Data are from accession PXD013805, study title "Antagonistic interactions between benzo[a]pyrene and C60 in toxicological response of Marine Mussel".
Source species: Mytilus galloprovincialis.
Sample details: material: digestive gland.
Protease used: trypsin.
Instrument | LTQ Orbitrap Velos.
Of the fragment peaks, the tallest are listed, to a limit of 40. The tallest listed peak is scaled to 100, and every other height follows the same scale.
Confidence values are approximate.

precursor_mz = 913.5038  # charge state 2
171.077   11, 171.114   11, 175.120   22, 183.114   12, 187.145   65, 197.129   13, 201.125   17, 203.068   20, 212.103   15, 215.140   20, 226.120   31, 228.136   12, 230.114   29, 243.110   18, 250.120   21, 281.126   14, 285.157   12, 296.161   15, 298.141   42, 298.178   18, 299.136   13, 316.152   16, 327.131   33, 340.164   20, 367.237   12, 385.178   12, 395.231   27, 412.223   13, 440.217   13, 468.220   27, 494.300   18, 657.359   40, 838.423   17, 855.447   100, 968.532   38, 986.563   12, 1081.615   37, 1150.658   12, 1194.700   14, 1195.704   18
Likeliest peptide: DSLSTQIIIPQNQVNR, fairly confident, 90%
Precursor error: +13.0 ppm; Share of listed intensity explained: 42%; Backbone bonds with an ion: 7 of 15; Protein match: Rab GDP dissociation inhibitor (MGAL_10B006587, A0A8B6BG90); Taxon: Mytilus galloprovincialis; Measured neutral mass: 1824.993 Da; Order not shown by the fragments: D1-S2, S4-Q6, P10-N15
Matched peaks: 175.120 y1; 855.447 y7; 968.532 y8; 1081.615 y9; 1194.700 y10; 203.068 b2; 316.152 b3; 838.423 y7-NH3; 298.141 b3-H2O; 385.178 b4-H2O; 340.164 int PQN; 468.220 int PQNQ; 1195.704 y10 M+1